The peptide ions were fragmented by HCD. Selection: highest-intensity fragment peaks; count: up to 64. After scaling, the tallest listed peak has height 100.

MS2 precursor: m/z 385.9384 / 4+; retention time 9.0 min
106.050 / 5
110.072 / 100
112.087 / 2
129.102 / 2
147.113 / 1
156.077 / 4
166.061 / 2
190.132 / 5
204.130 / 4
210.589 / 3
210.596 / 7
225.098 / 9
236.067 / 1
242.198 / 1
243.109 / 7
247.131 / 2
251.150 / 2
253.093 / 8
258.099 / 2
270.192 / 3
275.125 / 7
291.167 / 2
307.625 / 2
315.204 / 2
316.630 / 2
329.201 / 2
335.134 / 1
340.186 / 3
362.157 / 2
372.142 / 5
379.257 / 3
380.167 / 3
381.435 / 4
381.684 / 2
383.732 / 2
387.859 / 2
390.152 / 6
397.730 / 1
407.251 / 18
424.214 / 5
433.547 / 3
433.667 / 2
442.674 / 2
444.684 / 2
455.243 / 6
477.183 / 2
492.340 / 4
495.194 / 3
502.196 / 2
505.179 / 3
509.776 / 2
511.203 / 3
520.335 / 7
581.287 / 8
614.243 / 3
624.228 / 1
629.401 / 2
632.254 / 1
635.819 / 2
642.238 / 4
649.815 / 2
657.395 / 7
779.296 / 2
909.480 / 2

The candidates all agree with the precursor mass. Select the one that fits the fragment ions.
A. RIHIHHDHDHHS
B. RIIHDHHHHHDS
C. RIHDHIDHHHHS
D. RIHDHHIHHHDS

A = RIHIHHDHDHHS. b and y ions that find a matching peak: 21 for A, 9 for B, 10 for C and 9 for D.

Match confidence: 0.99
Peaks accounted for: 106.050 [y1], 110.072 [immonium H], 112.087 [immonium R-NH3], 204.130 [b3²⁺], 225.098 [y2-H2O], 242.198 [a2], 243.109 [y2], 247.131 [int HH-CO], 251.150 [int IH], 253.093 [int HD], 270.192 [b2], 275.125 [int HH], 307.625 [y5-H2O²⁺], 316.630 [y5²⁺], 329.201 [b5²⁺], 362.157 [y3-H2O], 379.257 [a3], 380.167 [y3], 381.435 [prec-H2O⁴⁺], 381.684 [prec-NH3⁴⁺], 387.859 [b9³⁺], 390.152 [int HHD], 397.730 [b6²⁺], 407.251 [b3], 433.547 [b10³⁺], 433.667 [y7-H2O²⁺], 442.674 [y7²⁺], 455.243 [b7²⁺], 477.183 [y4-H2O], 492.340 [a4], 495.194 [y4], 502.196 [y8-H2O²⁺], 505.179 [int HDHD], 511.203 [y8²⁺], 520.335 [b4], 581.287 [b9²⁺], 614.243 [y5-H2O], 629.401 [a5], 632.254 [y5], 649.815 [b10²⁺], 657.395 [b5], 909.480 [b7]